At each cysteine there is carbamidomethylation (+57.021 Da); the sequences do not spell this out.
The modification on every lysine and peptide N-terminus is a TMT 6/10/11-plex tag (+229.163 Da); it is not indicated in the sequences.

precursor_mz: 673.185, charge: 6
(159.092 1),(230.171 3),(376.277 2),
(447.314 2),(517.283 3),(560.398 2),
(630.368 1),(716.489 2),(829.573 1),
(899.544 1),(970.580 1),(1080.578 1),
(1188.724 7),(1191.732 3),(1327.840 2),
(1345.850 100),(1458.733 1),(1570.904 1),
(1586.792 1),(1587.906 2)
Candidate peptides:
1) RVEHNQSYSQAGITETEWTSGSSKGGPLQALTR (60%)
2) something else (40%)
Precursor neutral mass: 4033.066 Da
Assignments:
m/z 1587.906: y14
m/z 1080.578: b7
m/z 1458.733: b10
m/z 1586.792: b12
m/z 1570.904: y14-NH3
m/z 159.092: immonium W
m/z 230.171: tag ion

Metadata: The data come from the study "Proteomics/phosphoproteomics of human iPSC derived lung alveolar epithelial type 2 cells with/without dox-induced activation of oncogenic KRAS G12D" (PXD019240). The sample was prepared from Homo sapiens. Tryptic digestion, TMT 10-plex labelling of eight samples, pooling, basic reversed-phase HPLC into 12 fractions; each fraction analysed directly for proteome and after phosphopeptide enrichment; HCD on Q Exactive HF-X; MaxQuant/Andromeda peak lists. The sample: strain: iPSC line with NKX2-1 GFP and SFTPC tdTomato reporters; material: iPSC-derived alveolar epithelial type 2 cells; genotype: doxycycline-inducible KRAS G12D in AAVS1; extract: whole proteome; tmt mix: doxycycline vs vehicle. The protein sample was treated with trypsin for digestion. Analysis was carried out on Q Exactive HF-X. Where isotope peaks gave a fragment's charge, it was converted to its singly charged m/z.